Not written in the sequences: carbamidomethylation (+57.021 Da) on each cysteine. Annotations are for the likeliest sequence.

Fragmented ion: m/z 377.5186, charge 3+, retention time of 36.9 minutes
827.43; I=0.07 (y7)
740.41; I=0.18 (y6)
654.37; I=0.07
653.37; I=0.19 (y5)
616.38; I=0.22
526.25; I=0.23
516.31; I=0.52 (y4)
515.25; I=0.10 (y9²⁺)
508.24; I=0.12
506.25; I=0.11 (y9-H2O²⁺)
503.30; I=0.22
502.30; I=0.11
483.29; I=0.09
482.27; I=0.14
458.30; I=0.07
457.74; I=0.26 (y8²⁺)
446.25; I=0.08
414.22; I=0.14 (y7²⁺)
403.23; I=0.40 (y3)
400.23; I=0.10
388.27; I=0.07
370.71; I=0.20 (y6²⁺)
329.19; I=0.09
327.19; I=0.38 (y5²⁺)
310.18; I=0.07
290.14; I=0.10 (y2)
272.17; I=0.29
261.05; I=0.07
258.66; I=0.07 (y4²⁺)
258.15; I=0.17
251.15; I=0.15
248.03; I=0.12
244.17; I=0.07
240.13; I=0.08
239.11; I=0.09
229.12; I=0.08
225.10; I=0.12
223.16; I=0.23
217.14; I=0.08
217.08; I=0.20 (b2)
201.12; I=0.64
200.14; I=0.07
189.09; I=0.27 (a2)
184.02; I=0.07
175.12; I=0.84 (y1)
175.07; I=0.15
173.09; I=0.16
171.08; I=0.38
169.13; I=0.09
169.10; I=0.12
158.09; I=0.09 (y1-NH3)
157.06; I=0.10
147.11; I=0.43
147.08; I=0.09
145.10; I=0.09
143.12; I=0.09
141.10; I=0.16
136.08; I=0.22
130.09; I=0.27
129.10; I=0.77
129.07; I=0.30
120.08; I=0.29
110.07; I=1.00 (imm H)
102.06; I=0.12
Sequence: TDSSSHLLDR 99%
PTMs: none; Calculated monoisotopic mass: 1129.5364 Da; Precursor mass error: -2.1 ppm; Backbone bonds with an ion: 9 of 9; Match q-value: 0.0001; Protein: Histone-lysine N-methyltransferase, H3 lysine-36 specific (Nsd1, O88491); Order taken from the database: none

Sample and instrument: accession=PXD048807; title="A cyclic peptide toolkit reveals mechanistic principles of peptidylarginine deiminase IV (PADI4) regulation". Sample source (organism): Mus musculus. Sample conditions: strain: E14 mouse embryonic stem cells; material: cell lysate; genotype: stable expression of human PADI4; extract: cyclic peptide pull-down. The proteins had been digested by trypsin. Acquisition: HCD on Q Exactive.